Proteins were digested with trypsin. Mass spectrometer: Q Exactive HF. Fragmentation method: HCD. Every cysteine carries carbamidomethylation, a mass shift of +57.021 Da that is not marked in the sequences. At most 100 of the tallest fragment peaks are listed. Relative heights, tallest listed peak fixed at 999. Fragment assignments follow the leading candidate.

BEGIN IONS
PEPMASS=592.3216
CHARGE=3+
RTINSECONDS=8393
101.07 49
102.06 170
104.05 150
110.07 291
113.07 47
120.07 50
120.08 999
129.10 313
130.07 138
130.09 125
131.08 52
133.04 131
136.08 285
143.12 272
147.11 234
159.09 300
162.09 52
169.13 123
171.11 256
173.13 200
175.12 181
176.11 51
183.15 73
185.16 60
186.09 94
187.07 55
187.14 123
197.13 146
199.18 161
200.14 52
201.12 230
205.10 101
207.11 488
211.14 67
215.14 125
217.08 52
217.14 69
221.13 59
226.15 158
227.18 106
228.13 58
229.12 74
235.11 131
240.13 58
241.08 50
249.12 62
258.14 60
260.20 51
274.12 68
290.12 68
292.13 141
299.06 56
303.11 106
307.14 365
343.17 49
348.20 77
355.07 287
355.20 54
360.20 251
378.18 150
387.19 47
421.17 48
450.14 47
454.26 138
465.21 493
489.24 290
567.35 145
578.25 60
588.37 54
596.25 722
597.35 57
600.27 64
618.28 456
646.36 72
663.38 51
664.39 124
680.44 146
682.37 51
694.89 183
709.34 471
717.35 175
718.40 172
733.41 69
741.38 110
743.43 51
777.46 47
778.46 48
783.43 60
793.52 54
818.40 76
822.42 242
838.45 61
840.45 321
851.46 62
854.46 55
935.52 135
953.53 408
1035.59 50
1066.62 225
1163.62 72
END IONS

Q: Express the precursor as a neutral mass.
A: The value is 1773.943 Da, the product of (m/z − 1.00728) and 3.

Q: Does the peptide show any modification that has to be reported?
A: No reportable modification.

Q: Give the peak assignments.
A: y1 = 147.11; y2 = 307.14; y3 = 378.18; y4 = 465.21; y5 = 596.25; y6 = 709.34; y7 = 822.42; y8 = 935.52; y10 = 1163.62; y11++ = 646.36; y12++ = 694.89; y15++ = 838.45; b2 = 171.11; b4 = 387.19; b7 = 741.38; b8 = 840.45; b9 = 953.53; b10 = 1066.62; y1-H2O = 129.10; y1-NH3 = 130.09; y2-NH3 = 290.12; y5-H2O = 578.25; a2 = 143.12; internal PKE = 355.20; internal PKEV = 454.26; internal PKEVL = 567.35; internal PKEVLL = 680.44; imm. E = 102.06; imm. M = 104.05; imm. C(cam) = 133.04

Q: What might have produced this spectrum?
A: VATDPKEVLLLMSACK
Certainty: confident, 99%

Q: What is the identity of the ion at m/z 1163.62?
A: That's y10 at m/z 1163.62, in other words the last 10 residues (EVLLLMSACK), charge 1+.